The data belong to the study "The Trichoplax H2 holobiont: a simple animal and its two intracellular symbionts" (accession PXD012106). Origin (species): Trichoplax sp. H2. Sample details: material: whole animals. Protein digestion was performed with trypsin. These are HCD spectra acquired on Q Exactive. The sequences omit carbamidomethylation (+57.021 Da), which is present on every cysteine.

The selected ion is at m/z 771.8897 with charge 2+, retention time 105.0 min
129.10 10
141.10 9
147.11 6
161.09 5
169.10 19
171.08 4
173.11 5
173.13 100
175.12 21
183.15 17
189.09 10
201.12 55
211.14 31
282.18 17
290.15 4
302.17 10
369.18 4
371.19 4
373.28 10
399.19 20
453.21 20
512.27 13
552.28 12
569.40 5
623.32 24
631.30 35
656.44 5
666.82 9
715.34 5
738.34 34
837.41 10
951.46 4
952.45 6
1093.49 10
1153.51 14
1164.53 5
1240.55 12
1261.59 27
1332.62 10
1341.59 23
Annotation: {"y1 +K": 147.11, "y11": 1093.49, "y12 +A": 1164.53, "y13 +P": 1261.59, "y13^2": 631.30, "y14 +A": 1332.62, "y14^2": 666.82, "y15^2 +P": 715.34, "b2 +LP": 211.14, "b3 +A": 282.18, "b10": 951.46, "y1-H2O": 129.10, "a2": 183.15, "internal PAAE": 369.18}
Top hit: LPAPAAETEAEASTGK
Confidence: high
Other candidates: n/a
Chemical formula: C65H107N17O26
Matched intensity: 30%
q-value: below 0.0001
Protein: Uncharacterized protein (TRIADDRAFT_25019, B3RXU7)
Measured neutral mass: 1541.765 Da
Residues whose order the peaks leave open: A6-A10, E11-G15
Further peaks fit a co-eluting peptide: TVTSSDNVDAVYDR (2+, m/z 771.36): y1 175.12, b2 201.12, y2 290.15, b3 302.17, y3 453.21, y4 552.28, y5 623.32, y6 738.34, y7 837.41, y10 1153.51, y12 1341.59